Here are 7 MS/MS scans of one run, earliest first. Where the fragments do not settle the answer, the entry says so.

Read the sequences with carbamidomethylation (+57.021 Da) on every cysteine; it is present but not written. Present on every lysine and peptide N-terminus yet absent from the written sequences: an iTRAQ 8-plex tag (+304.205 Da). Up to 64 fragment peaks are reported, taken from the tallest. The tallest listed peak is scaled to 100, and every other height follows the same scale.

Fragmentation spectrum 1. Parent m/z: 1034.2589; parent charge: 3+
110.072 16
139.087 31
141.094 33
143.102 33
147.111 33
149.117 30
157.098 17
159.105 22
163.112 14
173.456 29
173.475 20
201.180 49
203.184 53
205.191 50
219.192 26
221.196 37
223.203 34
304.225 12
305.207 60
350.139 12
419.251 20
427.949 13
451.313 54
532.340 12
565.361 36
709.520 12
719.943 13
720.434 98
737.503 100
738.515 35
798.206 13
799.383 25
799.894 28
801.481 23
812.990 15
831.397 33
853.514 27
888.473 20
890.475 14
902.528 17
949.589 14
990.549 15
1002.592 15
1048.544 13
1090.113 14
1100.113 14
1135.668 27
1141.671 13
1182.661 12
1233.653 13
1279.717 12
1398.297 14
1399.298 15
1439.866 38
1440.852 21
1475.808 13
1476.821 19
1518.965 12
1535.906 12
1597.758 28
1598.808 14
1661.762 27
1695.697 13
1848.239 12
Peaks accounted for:
- 110.072: imm H
- 451.313: y1
- 565.361: y2
- 709.520: a1
- 737.503: b1
- 801.481: y4
- 812.990: b6²⁺
- 902.528: y5
- 949.589: b3
- 1279.717: y8
- 1475.808: y10
- 1476.821: y10+i
Assignment: KPDNKEPVVYDTHVNK with an M+1 precursor
Confidence in the match: 0.85
Runners-up: KPDN[+0.9840]KEPVVYDTHVNK (prob. 0.10)
The extra dalton could be deamidation or an isotope peak.

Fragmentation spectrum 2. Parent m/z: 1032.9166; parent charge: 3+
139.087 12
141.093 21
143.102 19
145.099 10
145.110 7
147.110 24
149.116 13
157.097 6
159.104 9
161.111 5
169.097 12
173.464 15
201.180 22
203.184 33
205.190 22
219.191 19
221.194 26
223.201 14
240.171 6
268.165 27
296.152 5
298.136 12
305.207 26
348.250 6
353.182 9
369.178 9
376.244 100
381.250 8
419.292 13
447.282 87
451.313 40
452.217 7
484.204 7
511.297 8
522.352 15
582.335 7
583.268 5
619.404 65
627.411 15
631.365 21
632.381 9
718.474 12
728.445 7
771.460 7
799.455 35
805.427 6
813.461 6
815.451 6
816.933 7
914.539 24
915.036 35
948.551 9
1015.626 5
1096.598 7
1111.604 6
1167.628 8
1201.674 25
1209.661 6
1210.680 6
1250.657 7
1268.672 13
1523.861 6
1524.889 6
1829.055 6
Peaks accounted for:
- 169.097: int AP
- 268.165: int VPA
- 298.136: int PAE
- 348.250: a1
- 353.182: int APSP
- 369.178: int APAE
- 376.244: b1
- 419.292: a2
- 447.282: b2
- 451.313: y1
- 484.204: int PGEAE
- 522.352: y2
- 583.268: int PGEAEV
- 619.404: y3
- 627.411: int PPK
- 631.365: b4
- 718.474: y4
- 771.460: a6
- 799.455: b6
- 914.539: y12²⁺
- 915.036: y12²⁺+i
- 1096.598: b9
- 1167.628: b10
- 1201.674: y9
- 1250.657: b11-H2O
- 1268.672: b11
Assignment: AAPSPAPAEATPPKPGEAEVPAK with an M+1 precursor
Confidence in the match: 0.99
Runners-up: none

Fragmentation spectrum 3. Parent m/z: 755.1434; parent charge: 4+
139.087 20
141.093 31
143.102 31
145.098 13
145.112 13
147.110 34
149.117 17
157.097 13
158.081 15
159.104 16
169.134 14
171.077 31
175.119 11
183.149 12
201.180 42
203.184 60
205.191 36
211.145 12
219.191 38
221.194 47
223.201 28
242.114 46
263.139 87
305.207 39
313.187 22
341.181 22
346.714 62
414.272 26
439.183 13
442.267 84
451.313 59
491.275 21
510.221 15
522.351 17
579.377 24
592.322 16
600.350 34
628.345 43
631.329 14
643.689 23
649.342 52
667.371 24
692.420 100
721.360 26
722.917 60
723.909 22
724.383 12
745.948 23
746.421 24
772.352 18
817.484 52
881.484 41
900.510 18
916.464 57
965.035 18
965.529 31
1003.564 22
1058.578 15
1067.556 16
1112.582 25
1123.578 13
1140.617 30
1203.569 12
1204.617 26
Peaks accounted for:
- 242.114: int P[+15.9949]GA
- 341.181: int PVGS
- 346.714: y4²⁺
- 451.313: y1
- 491.275: b2
- 522.351: y2
- 579.377: y3
- 592.322: b3
- 631.329: b4-H2O
- 649.342: b4
- 692.420: y4
- 916.464: b7
- 965.529: y7
- 1112.582: b9
- 1123.578: y9
- 1204.617: y24-H2O²⁺
Assignment: GETGPP[+15.9949]GPVGSQGLP[+15.9949]GAVGTDGTP[+15.9949]GAK
Confidence in the match: 0.35
Runners-up: none

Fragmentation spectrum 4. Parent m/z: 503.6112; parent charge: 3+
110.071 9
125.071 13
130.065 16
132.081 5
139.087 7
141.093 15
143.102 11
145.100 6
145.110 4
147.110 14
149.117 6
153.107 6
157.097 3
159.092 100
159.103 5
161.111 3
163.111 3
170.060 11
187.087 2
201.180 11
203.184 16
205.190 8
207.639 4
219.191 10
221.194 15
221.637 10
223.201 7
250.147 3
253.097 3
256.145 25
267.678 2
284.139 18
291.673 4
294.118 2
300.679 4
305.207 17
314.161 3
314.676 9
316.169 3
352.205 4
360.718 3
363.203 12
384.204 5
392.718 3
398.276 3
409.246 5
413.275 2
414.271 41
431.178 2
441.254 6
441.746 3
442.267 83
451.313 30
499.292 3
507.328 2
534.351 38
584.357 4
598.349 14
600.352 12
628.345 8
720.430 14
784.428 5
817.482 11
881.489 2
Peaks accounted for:
- 110.071: imm H
- 159.092: imm W
- 221.637: b1²⁺
- 250.147: b2²⁺
- 305.207: cleaved tag
- 414.271: a1
- 442.267: b1
- 451.313: y1
- 499.292: b2
Assignment: HGEGAWNK with an M+2 precursor
Confidence in the match: 0.55
Runners-up: HGEGAWN[+0.9840]K with an M+1 precursor (prob. 0.15)
The extra dalton could be deamidation or an isotope peak.

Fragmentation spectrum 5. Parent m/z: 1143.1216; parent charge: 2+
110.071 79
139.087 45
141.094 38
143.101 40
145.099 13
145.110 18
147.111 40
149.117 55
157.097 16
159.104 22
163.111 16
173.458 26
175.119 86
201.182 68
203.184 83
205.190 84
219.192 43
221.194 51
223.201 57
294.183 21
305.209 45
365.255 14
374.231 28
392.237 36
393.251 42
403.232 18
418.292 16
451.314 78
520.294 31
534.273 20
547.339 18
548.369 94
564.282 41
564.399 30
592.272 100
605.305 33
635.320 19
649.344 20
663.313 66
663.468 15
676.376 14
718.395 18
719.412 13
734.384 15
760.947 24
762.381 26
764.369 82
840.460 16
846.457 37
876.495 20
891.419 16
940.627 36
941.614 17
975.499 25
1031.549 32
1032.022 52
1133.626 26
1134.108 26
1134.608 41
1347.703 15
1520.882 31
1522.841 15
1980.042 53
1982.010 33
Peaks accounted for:
- 175.119: y1
- 392.237: b1
- 403.232: y3
- 520.294: b2
- 534.273: y4
- 605.305: y5
- 649.344: b3
- 718.395: y6
- 760.947: y10²⁺
- 764.369: b4
- 840.460: b9²⁺
- 846.457: y7
- 975.499: y8
- 1133.626: p-H2O²⁺
- 1134.108: p-NH3²⁺
- 1134.608: p-NH3²⁺+i
- 1520.882: y10
Assignment: SQEDLKEQLAMVER with an M+1 precursor
Confidence in the match: 0.99
Runners-up: none

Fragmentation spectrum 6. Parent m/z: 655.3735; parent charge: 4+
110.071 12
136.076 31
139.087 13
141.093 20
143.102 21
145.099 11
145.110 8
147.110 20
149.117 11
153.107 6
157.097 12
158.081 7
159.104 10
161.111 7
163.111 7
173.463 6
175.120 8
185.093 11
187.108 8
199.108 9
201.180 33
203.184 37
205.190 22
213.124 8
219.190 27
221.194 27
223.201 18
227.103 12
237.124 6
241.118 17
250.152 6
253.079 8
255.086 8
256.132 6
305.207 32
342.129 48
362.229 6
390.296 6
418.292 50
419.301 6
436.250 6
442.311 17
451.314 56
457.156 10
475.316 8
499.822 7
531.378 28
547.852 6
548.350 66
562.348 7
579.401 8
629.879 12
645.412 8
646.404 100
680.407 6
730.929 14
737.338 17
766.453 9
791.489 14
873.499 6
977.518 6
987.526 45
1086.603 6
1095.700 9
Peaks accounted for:
- 136.076: imm Y
- 199.108: int PE-CO
- 227.103: int PE
- 342.129: int DPE
- 390.296: a1
- 418.292: b1
- 442.311: y2²⁺
- 451.314: y1
- 457.156: int DPED
- 499.822: y3²⁺
- 531.378: b2
- 548.350: y4²⁺
- 629.879: y5²⁺
- 646.404: b3
- 680.407: y6²⁺
- 730.929: y7²⁺
- 766.453: y8²⁺
- 873.499: y10²⁺
- 987.526: b6
- 1086.603: b7
- 1095.700: y4
Assignment: LLDPEDVATTYPDKK with an M+1 precursor
Confidence in the match: 0.55
Runners-up: IIDPEDVATTYPDKK with an M+1 precursor (prob. 0.40)
The I/L forms fit the peaks equally well.

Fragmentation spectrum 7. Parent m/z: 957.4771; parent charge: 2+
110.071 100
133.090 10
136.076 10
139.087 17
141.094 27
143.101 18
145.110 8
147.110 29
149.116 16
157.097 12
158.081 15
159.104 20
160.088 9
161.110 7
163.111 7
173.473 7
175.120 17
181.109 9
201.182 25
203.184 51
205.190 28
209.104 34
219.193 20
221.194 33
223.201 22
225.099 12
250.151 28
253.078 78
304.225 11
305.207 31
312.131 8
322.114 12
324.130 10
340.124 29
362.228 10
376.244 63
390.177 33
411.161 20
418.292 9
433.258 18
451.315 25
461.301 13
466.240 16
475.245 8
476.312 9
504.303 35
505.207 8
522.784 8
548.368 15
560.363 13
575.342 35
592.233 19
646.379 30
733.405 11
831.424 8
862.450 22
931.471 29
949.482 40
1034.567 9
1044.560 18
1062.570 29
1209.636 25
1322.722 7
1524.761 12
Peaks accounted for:
- 110.071: imm H
- 136.076: imm Y
- 322.114: int SN[+0.9840]H-H2O
- 324.130: int N[+0.9840]HA
- 340.124: int SN[+0.9840]H
- 376.244: b1
- 390.177: y3
- 411.161: int SN[+0.9840]HA
- 476.312: a3
- 504.303: b3
- 505.207: y4
- 575.342: b4
- 592.233: y5
- 646.379: b5
- 733.405: b6
- 831.424: b14²⁺
- 862.450: b7
- 931.471: b8-H2O
- 949.482: b8
- 1034.567: a9
- 1044.560: b9-H2O
- 1062.570: b9
- 1209.636: b10
- 1322.722: b11
- 1524.761: b13
Assignment: AGAAASESLFISN[+0.9840]HAY
Confidence in the match: 0.99
Runners-up: none

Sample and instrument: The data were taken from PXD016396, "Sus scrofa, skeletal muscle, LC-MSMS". The sample under study is from Sus scrofa domesticus. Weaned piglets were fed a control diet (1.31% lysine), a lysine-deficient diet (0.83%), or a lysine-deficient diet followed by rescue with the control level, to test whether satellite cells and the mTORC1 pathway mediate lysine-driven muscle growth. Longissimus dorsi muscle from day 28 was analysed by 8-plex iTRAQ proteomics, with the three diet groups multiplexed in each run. Digestion of the proteins employed trypsin. The instrument was Orbitrap Fusion, and the fragmentation method was HCD.